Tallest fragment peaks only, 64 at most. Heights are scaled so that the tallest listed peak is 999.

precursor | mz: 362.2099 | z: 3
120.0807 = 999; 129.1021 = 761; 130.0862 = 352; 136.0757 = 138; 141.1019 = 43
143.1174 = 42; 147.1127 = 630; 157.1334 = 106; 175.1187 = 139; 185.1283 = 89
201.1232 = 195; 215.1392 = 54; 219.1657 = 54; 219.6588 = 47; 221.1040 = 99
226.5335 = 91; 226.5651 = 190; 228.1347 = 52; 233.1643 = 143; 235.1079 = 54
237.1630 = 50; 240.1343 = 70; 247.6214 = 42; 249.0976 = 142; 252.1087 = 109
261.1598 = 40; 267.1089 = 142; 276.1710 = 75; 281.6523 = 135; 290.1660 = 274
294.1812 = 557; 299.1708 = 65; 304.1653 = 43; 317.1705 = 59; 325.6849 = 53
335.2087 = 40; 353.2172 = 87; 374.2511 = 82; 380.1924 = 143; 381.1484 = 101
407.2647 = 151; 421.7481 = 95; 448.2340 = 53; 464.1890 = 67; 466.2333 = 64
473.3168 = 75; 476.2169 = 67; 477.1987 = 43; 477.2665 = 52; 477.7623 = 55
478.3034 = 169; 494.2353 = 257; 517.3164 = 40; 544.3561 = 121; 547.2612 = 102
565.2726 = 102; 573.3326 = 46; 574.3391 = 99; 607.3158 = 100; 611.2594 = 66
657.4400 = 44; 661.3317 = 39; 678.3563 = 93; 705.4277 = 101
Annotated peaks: 147.11 y1, 294.18 y2, 407.26 y3, 478.30 y4, 705.43 y6, 353.22 y6²⁺, 421.75 y7²⁺, 380.19 b3, 494.24 b4, 247.62 b4²⁺, 607.32 b5, 304.17 b5²⁺, 678.36 b6, 129.10 y1-H2O, 130.09 y1-NH3, 276.17 y2-H2O, 477.27 y8-H2O²⁺, 661.33 b6-NH3, 215.14 a2, 157.13 int(LA-CO), 185.13 int(LA), 228.13 int(NL), 233.16 int(IF-CO), 249.10 int(EH-H2O), 252.11 int(HN), 261.16 int(IF), 267.11 int(EH), 299.17 int(NLA), 381.15 int(EHN), 120.08 Imm-F
Proposed peptides:
* LEHNLAIFK (very strong)
Modifications: none
Chemical formula: C51H81N13O13
Monoisotopic mass: 1083.6077 Da
Error: +0.2 ppm
Explained intensity: 67%
Cleavages seen: 7 of 8
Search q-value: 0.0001
From protein: Dihydropteroate synthase (Ferpe_0336, H9UAD4)
Residues whose order the peaks leave open: L1-E2

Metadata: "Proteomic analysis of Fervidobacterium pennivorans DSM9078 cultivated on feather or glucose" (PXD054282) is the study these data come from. Organism(s): Fervidobacterium pennivorans DSM 9078. The sample: strain: DSM 9078; genome: CP003260. Proteins were proteolysed with trypsin. For these measurements the instrument was Orbitrap Exploris 480.